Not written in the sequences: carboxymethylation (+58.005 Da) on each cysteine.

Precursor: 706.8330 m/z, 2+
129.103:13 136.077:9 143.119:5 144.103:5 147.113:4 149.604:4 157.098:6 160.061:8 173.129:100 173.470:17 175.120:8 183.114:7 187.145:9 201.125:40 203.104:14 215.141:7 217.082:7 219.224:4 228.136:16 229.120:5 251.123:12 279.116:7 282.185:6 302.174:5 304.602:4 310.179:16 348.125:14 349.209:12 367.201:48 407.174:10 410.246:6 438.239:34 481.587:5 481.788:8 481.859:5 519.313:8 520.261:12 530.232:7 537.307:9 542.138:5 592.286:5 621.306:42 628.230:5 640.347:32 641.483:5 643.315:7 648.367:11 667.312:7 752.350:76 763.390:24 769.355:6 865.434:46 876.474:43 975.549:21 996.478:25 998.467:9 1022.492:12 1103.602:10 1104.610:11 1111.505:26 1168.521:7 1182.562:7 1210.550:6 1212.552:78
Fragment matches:
ion	m/z
a2	173.129
y1	175.120
b2-H2O	183.114
int(TI-CO)	187.145
b2	201.125
int(TI)	215.141
int(TD)	217.082
b3	302.174
int(TDM)	348.125
y3	407.174
y4	520.261
b5-H2O	530.232
y5	621.306
b6-H2O	643.315
y6	752.350
y7	865.434
y8	996.478
y9	1111.505
y10	1212.552
Rank 1: TVTDMLMTICAR, probability 99%
Modified residues: only the fixed ones
Elemental formula: C57H101N15O20S3
Theoretical neutral mass: 1411.6509 Da
Precursor error: +0.4 ppm
Matched intensity: 50%
Bonds covered: 9 of 11
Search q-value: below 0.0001
Source protein: Talin-1 (Tln1, P26039)
Position in protein: 107-118
Organism: Mus musculus
Neutral mass: 1411.651 Da
Order not shown by the fragments: T1-V2, C10-A11

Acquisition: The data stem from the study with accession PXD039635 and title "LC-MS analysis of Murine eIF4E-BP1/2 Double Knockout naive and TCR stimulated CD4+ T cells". Organism: Mus musculus. The peptides result from digestion with trypsin. MS instrument: Orbitrap Fusion.